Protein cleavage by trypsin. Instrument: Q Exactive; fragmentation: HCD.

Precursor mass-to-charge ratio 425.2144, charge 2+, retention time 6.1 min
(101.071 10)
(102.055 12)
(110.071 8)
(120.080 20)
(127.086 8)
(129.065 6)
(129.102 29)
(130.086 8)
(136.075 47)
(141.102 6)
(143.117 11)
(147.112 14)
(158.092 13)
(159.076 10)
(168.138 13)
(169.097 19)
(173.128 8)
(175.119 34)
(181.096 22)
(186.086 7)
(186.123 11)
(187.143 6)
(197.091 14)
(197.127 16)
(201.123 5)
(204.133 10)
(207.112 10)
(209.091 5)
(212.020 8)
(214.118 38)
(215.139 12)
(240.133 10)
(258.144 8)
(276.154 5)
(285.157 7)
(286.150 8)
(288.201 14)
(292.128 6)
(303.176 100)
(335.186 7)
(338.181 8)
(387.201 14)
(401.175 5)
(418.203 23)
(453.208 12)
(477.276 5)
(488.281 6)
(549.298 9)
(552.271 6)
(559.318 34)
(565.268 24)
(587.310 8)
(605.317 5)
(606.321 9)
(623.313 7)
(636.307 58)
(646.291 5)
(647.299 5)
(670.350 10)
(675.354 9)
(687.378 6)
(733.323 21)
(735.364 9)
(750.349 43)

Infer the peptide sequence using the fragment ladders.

Precursor m/z = 425.2144, charge = 2+, neutral mass = 848.414 Da.

From a start of water plus a proton (19.018), the y ions read from the C-terminal end:
y1 175.119: +156.101 = R
y2 303.176: +128.057 = Q
y3 418.203: +115.027 = D
y4 565.268: +147.065 = F
y5 636.307: +71.039 = A
y6 750.349: +114.042 = N
MH+ - last y ion: 99.07 = V

Series: b; read from: N-terminus; start: a proton (1.007):
b2 214.118: +213.111 = possibly G + R, or N + V
b3 285.157: +71.039 = A

The matched peptide is VNAFDQR, calculated mass 848.414 Da.

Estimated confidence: near certain
Fragment ions: [(175.119, "y1"), (303.176, "y2"), (418.203, "y3"), (565.268, "y4"), (636.307, "y5"), (750.349, "y6"), (214.118, "b2"), (285.157, "b3"), (158.092, "y1-NH3"), (286.150, "y2-NH3"), (401.175, "y3-NH3"), (733.323, "y6-NH3"), (197.091, "b2-NH3"), (186.123, "a2"), (186.086, "internal NA"), (101.071, "imm. Q"), (120.080, "imm. F")]